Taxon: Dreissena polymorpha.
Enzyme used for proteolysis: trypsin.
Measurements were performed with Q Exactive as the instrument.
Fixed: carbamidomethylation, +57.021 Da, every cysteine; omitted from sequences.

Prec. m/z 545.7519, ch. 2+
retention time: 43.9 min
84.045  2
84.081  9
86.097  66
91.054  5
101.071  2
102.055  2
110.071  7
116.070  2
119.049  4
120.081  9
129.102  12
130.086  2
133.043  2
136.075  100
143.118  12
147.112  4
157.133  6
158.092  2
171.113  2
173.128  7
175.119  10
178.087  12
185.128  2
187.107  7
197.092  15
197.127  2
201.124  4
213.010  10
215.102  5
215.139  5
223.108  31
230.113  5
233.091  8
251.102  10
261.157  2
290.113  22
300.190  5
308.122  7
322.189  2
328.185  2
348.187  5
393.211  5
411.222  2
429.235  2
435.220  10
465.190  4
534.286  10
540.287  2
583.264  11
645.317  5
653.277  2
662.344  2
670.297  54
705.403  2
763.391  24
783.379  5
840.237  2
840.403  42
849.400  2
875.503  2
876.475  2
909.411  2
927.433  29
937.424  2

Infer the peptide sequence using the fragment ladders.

A precursor at m/z 545.7519 with charge 2+ means a neutral mass of 1089.489 Da.

y series | from C-terminus | start H2O + H+ (19.018):
y1 175.119: +156.101 = R
y2 322.189: +147.070 = F
y4 583.264: +261.075 = a gap (could be C(+57.02) + T, or M(+15.99) + N, in either order)
y5 670.297: +87.033 = S
y6 783.379: +113.082 = L/I
y7 840.403: +57.024 = G
y8 927.433: +87.030 = S
Between the last y ion and the whole peptide (MH+): 163.06 = Y

For the b series, read from the N-terminus and start from a proton (1.007):
b2 251.102: +250.095 = a gap (could be S + Y, in either order)
b3 308.122: +57.020 = G

That gives YSGLS(261.075 Da)FR; these steps do not settle the rest. Mass does not tell L from I, so L stands for either.

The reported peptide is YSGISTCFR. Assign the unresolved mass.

Gap 261.075 -> TC(+57.02) (261.078)
Total: 1089.491 Da calculated, 1089.489 Da from the precursor.

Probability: 99%
Marked peaks: y1 = 175.119, y2 = 322.189, y4 = 583.264, y5 = 670.297, y6 = 783.379, y7 = 840.403, y8 = 927.433, b2 = 251.102, b3 = 308.122, y1-NH3 = 158.092, y3-NH3 = 465.190, y5-NH3 = 653.277, y8-H2O = 909.411, b2-H2O = 233.091, b3-H2O = 290.113, a2 = 223.108, int. GI-CO = 143.118, int. GI = 171.113, int. IS-CO = 173.128, int. IS = 201.124, L/I immonium = 86.097, F immonium = 120.081, C(cam) immonium = 133.043, Y immonium = 136.075